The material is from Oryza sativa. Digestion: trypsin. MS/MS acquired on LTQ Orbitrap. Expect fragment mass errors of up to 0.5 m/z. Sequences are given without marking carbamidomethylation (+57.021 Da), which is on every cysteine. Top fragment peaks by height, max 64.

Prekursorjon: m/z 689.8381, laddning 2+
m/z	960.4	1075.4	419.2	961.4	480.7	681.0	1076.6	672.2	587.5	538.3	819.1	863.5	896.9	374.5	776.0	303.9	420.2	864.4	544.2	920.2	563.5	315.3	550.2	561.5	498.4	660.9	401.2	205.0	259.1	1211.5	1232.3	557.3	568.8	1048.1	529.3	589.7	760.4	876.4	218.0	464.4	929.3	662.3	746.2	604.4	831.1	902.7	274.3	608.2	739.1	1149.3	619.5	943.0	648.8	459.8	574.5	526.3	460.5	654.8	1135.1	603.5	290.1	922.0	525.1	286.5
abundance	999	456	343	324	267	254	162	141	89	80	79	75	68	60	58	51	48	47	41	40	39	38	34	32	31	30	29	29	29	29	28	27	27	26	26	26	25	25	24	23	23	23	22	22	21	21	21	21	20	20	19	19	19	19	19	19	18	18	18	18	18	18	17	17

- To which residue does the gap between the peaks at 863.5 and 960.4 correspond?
  The step is 96.9; proline (P) has residue mass 97.1 and matches it.

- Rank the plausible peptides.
  FGVDPSGCVELAK (almost certain)

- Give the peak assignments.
  205.0 -> b2, 218.0 -> y2, 303.9 -> b3, 401.2 -> b4-H2O, 419.2 -> b4, 420.2 -> b4+i, 480.7 -> y9(2+), 538.3 -> y10(2+), 587.5 -> y11(2+), 681.0 -> precursor-H2O(2+), 863.5 -> y8, 864.4 -> y8+i, 960.4 -> y9, 961.4 -> y9+i, 1075.4 -> y10, 1076.6 -> y10+i